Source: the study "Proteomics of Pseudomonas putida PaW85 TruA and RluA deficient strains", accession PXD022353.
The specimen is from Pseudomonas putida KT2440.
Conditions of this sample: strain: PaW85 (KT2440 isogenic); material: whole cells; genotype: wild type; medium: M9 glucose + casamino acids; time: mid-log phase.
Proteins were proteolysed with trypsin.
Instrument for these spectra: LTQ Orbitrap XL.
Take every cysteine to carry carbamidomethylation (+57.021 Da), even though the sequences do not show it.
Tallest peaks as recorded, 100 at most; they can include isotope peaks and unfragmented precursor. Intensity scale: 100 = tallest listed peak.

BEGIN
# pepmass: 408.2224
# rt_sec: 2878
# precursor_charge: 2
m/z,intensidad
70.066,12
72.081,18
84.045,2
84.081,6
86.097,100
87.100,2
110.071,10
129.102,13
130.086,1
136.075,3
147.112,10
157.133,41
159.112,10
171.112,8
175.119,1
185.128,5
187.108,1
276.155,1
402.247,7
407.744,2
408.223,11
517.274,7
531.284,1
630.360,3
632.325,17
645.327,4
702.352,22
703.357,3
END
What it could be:
1) IGNEINR, 0.90
2) IGAGEVNR, 0.05
Different peptides fit this precursor.
Modifications: none | Elemental formula: C33H58N12O12 | Calculated monoisotopic mass: 814.4297 Da | Error: +0.7 ppm | Explained intensity: 50% | Cleavages seen: 5 of 6 | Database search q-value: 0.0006 | Stretches of unproven order: I5-N6
Fragment assignments (first sequence): 175.119 is y1 | 402.247 is y3 | 531.284 is y4 | 645.327 is y5 | 702.352 is y6 | 171.112 is b2 | 408.223 is precursor++ | 84.045 is Imm-E-H2O | 86.097 is Imm-L/I | 87.100 is Imm-L/I isotope | 703.357 is y6 isotope